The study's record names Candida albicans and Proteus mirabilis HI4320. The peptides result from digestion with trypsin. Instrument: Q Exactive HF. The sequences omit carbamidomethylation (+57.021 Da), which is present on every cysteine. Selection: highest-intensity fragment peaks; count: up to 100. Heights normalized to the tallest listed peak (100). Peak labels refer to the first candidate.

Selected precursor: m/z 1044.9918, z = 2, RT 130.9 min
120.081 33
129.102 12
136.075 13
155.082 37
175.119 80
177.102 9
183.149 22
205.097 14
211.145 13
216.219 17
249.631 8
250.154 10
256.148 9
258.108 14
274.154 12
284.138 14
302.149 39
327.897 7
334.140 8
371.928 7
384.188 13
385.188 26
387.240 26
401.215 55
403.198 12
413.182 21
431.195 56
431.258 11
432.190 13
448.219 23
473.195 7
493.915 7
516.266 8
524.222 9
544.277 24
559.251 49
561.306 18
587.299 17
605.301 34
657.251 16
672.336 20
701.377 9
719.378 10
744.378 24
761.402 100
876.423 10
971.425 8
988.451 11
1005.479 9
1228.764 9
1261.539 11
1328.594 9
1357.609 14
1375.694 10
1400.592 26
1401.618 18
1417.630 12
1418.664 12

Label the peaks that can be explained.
{"y6": 761.402, "y1": 175.119, "int. PGFE": 431.195, "y3": 401.215, "y9-NH3++": 559.251, "int. PGF": 302.149, "int. PG": 155.082, "imm. F": 120.081, "b5": 544.277, "y6-NH3": 744.378, "a2": 183.149, "int. PWE": 413.182, "b6": 672.336, "int. PWEED": 657.251, "int. GF": 205.097, "int. PW": 284.138, "int. EQ": 258.108, "y3-NH3": 384.188, "b2": 211.145, "y16++": 988.451, "b3-H2O": 250.154, "int. GF-CO": 177.102, "y8": 1005.479, "b11": 1328.594, "int. GFE": 334.140}

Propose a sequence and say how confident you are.
IPGFEQPWEEDFGRPER
Confidence: confident, 99%

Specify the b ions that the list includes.
b2, b5, b6 and b11.

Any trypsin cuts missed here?
The peptide contains none.

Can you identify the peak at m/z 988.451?
m/z 988.451: y16++, the last 16 residues (PGFEQPWEEDFGRPER), charge 2+.

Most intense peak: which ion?
The signal at m/z 761.402 is annotated y6: the last 6 residues (FGRPER), charge 1+.